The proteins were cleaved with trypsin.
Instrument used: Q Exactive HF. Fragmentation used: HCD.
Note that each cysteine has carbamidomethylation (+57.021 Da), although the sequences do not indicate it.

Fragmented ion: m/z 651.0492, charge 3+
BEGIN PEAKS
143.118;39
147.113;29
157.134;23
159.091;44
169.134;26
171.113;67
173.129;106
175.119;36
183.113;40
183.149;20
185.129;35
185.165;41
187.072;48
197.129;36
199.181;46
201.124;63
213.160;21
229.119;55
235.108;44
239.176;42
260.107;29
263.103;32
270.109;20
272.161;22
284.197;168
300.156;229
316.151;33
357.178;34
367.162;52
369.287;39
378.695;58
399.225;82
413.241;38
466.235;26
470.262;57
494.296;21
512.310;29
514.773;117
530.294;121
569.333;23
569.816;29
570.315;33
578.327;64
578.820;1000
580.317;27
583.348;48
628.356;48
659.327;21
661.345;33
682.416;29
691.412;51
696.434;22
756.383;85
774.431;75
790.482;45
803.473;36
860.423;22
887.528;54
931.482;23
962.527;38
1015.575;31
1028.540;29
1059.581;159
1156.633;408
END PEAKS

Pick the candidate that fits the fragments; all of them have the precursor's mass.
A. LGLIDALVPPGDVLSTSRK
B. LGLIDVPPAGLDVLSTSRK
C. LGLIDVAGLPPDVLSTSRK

Answer: A, LGLIDALVPPGDVLSTSRK.

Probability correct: 0.99
Identified fragments: 143.118 a_2, 147.113 y_1, 157.134 internal AL-CO, 169.134 internal VP-CO, 171.113 b_2, 173.129 internal LS-CO, 183.113 internal LS-H2O, 185.129 internal AL, 185.165 internal LV-CO, 187.072 internal DA, 197.129 internal VP, 201.124 internal LS, 213.160 internal LV, 229.119 internal ID, 270.109 internal PGD, 284.197 b_3, 300.156 internal IDA, 367.162 internal PPGD, 399.225 internal GLID, 413.241 internal LIDA, 494.296 b_5-H2O, 512.310 b_5, 530.294 y_10++, 569.816 y_11-H2O++, 570.315 y_11-H2O++ isotope, 578.327 y_5, 578.820 y_11++, 583.348 b_6, 628.356 y_12++, 691.412 y_6, 696.434 b_7, 790.482 y_7, 962.527 y_9, 1059.581 y_10, 1156.633 y_11